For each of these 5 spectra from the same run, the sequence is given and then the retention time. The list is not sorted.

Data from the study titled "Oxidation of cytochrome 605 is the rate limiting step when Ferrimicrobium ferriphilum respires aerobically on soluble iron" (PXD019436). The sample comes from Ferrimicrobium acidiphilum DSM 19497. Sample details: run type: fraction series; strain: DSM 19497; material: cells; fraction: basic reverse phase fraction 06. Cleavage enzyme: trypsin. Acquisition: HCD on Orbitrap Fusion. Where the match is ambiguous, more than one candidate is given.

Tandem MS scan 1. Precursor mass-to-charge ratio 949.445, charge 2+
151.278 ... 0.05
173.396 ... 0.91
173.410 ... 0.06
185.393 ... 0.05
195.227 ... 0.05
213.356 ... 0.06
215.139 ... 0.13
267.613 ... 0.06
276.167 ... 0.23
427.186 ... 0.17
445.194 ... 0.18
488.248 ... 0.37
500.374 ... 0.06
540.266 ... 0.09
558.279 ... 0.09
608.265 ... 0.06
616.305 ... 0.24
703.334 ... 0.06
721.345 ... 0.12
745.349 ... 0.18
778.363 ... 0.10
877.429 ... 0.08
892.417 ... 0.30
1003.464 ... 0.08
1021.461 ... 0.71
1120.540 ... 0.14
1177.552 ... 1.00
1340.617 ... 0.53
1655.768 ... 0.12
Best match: EISDLYGVEFEGAPDTR
Match probability: 0.99
What each peak is: a2 215.139 | y2 276.167 | b4-H2O 427.186 | b4 445.194 | y4 488.248 | b5-H2O 540.266 | b5 558.279 | y6 616.305 | b6-H2O 703.334 | b6 721.345 | y7 745.349 | b7 778.363 | b8 877.429 | y8 892.417 | y9 1021.461 | y10 1120.540 | y11 1177.552 | y12 1340.617 | y15 1655.768
Elution time: 36.2 minutes

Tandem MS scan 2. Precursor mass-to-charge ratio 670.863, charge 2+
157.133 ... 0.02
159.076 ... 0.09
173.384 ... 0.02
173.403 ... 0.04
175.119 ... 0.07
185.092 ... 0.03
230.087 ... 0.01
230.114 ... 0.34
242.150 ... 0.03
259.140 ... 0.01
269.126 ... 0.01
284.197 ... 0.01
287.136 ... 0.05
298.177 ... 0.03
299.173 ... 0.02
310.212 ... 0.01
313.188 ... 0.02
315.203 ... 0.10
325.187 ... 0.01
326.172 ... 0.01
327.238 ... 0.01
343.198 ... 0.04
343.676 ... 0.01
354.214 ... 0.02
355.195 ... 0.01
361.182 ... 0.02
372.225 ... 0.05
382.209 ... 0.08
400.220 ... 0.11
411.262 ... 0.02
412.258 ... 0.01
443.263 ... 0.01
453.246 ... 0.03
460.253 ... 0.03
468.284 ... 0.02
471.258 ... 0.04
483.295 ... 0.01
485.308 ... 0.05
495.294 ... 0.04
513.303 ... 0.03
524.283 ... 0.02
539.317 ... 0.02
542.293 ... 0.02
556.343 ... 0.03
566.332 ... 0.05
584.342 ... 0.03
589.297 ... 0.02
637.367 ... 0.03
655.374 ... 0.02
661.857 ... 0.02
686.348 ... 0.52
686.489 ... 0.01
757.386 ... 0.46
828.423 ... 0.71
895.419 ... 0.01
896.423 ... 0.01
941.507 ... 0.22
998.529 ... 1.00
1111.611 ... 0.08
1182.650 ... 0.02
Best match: TGAIGLAAPEVADR
Match probability: 0.99
What each peak is: b2 159.076 | y1 175.119 | b3 230.114 | internal-GAI 242.150 | internal-IGL 284.197 | internal-GAIG 299.173 | internal-GLAA 313.188 | a4 315.203 | b4-H2O 325.187 | internal-PEV 326.172 | b4 343.198 | y3 361.182 | a5 372.225 | b5-H2O 382.209 | b5 400.220 | y4 460.253 | y9 2+ 471.258 | a6 485.308 | b6-H2O 495.294 | b6 513.303 | a7 556.343 | b7-H2O 566.332 | b7 584.342 | y5 589.297 | b8-H2O 637.367 | b8 655.374 | precursor-H2O 2+ 661.857 | y6 686.348 | y7 757.386 | y8 828.423 | y9 941.507 | y10 998.529 | y11 1111.611 | y12 1182.650
Elution time: 29.2 minutes

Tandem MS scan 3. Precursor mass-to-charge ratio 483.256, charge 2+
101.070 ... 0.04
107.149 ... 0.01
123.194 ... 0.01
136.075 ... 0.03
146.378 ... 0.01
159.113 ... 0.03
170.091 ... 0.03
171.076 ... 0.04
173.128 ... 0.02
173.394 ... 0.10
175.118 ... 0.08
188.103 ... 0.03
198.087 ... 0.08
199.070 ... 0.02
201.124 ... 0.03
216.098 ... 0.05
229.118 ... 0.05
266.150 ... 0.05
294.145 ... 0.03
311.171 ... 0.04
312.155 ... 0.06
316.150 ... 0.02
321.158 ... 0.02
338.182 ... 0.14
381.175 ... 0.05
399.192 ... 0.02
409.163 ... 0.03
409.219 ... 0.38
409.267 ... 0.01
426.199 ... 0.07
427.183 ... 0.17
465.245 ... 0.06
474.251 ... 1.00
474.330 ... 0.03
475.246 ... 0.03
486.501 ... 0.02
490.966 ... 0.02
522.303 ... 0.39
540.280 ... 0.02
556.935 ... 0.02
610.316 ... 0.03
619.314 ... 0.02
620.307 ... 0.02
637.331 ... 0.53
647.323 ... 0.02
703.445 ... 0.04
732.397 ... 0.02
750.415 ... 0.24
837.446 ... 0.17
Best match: QSLDLAYR
Match probability: 0.99
What each peak is: a1 101.070 | Imm-Y 136.075 | internal-SL-CO 173.128 | y1 175.118 | a2 188.103 | b2-H2O 198.087 | b2-NH3 199.070 | internal-SL 201.124 | b2 216.098 | internal-LD 229.118 | b3-H2O 311.171 | b3-NH3 312.155 | internal-SLD 316.150 | y2-NH3 321.158 | y2 338.182 | y3 409.219 | b4-H2O 426.199 | b4-NH3 427.183 | precursor-H2O 2+ 474.251 | y4 522.303 | b6-H2O 610.316 | y5-H2O 619.314 | y5-NH3 620.307 | y5 637.331 | y6-H2O 732.397 | y6 750.415 | y7 837.446
Elution time: 26.3 minutes

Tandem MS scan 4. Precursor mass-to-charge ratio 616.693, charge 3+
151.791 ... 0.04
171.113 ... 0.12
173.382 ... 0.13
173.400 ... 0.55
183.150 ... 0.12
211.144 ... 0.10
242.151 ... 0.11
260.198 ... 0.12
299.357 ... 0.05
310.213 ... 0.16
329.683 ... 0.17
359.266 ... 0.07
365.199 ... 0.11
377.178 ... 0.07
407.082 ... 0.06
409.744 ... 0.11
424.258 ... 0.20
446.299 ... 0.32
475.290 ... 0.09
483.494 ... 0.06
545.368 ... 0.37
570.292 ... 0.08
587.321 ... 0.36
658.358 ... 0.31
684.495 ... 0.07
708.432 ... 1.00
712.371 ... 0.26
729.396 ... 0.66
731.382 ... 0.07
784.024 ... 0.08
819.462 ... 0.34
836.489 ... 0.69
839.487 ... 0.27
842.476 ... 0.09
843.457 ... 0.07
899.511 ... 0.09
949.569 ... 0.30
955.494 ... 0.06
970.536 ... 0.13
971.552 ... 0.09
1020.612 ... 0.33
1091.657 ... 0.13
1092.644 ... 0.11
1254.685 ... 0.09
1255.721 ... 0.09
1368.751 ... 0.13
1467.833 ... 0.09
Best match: AVPLVNYAALQYVSVLK
Match probability: 0.99
What each peak is: b2 171.113 | internal-PL-CO 183.150 | internal-PL 211.144 | internal-LQ 242.151 | y2 260.198 | internal-VPL 310.213 | y3 359.266 | y7-H2O 2+ 409.744 | internal-PLVN 424.258 | y4 446.299 | y8 2+ 475.290 | y5 545.368 | internal-PLVNY 587.321 | internal-PLVNYA 658.358 | y6 708.432 | y7-NH3 819.462 | y7 836.489 | y15 2+ 839.487 | b9 899.511 | y8 949.569 | y9 1020.612 | y10 1091.657 | y12 1368.751 | y13 1467.833
Elution time: 44.8 minutes

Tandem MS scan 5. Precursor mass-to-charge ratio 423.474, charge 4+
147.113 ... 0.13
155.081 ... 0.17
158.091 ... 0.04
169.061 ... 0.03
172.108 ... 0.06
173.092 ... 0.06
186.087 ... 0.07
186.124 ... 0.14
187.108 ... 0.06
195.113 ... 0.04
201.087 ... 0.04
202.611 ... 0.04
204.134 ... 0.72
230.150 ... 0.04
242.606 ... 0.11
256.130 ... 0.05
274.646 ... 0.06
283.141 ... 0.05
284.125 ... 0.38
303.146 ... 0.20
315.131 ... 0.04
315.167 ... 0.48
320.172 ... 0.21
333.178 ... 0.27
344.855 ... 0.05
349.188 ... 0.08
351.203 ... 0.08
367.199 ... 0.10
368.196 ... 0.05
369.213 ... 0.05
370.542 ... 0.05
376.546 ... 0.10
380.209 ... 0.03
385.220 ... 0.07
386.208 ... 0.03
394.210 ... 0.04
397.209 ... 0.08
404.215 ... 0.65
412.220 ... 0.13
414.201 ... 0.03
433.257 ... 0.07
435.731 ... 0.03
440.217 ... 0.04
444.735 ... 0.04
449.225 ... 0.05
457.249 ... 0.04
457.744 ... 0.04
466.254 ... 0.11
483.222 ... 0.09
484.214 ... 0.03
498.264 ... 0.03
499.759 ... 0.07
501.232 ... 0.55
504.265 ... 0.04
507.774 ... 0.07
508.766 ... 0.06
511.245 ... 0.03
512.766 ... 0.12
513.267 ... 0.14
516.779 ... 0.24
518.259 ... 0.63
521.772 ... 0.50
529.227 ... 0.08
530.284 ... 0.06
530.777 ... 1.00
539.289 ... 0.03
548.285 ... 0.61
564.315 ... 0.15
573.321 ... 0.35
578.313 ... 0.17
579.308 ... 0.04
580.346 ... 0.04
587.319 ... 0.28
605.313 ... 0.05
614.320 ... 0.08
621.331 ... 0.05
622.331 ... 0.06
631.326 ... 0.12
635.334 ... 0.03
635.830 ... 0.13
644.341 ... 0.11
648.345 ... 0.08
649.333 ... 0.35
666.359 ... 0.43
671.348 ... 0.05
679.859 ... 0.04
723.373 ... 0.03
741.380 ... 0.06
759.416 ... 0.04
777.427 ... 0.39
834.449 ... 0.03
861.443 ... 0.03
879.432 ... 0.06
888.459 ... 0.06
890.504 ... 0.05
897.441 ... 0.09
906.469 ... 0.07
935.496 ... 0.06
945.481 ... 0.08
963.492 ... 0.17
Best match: YRLDTKPGEINAEGK
Match probability: 0.99
What each peak is: y1 147.113 | internal-PG 155.081 | internal-AE-CO 173.092 | internal-NA 186.087 | y2-H2O 186.124 | y2-NH3 187.108 | internal-AE 201.087 | y4 2+ 202.611 | y2 204.134 | internal-TK 230.150 | b4 2+ 274.646 | internal-PGE 284.125 | b2-NH3 303.146 | internal-NAE 315.131 | y3-H2O 315.167 | b2 320.172 | y3 333.178 | b6-H2O 2+ 380.209 | internal-RLD 385.220 | y4-H2O 386.208 | internal-PGEI 397.209 | y4 404.215 | internal-KPGE 412.220 | internal-GEIN 414.201 | b3 433.257 | y9-NH3 2+ 449.225 | b8-H2O 2+ 457.249 | b8-NH3 2+ 457.744 | b8 2+ 466.254 | y5-NH3 501.232 | y10-NH3 2+ 513.267 | y5 518.259 | b9 2+ 530.777 | b4 548.285 | b10-H2O 2+ 578.313 | b10 2+ 587.319 | y6-NH3 614.320 | b5-H2O 631.326 | b11-H2O 2+ 635.334 | b11-NH3 2+ 635.830 | b11 2+ 644.341 | b5 649.333 | b12-NH3 2+ 671.348 | b12 2+ 679.859 | b6-H2O 759.416 | b6 777.427 | y9-NH3 897.441
Elution time: 21.8 minutes